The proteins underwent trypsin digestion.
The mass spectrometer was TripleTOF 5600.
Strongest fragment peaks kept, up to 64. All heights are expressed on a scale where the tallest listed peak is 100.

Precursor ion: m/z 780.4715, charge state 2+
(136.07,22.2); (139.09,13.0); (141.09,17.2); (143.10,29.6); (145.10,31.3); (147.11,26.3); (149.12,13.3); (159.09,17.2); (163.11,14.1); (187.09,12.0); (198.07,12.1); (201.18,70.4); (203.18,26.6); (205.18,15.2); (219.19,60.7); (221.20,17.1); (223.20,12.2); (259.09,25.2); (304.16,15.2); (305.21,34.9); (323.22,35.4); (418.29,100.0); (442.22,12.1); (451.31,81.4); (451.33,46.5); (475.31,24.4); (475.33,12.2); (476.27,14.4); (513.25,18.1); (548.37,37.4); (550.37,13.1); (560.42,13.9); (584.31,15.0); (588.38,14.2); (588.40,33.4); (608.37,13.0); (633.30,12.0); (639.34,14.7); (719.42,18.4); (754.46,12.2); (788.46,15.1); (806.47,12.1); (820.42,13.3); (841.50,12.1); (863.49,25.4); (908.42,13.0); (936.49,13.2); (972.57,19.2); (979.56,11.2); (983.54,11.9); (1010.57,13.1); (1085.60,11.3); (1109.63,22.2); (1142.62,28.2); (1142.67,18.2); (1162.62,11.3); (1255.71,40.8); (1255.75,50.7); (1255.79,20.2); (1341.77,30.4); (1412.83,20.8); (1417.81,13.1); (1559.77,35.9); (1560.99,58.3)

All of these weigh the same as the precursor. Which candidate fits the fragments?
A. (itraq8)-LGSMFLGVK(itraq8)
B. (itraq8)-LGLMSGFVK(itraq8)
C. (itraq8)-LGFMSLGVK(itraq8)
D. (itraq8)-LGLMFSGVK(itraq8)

B fits best.

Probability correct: 0.99
Assignments:
754.46 → y4
841.50 → y5
972.57 → y6
1142.67 → y8
418.29 → b1
475.31 → b2
588.40 → b3
806.47 → b5
863.49 → b6
1010.57 → b7
1109.63 → b8
788.46 → b5-H2O
560.42 → a3
305.21 → whole tag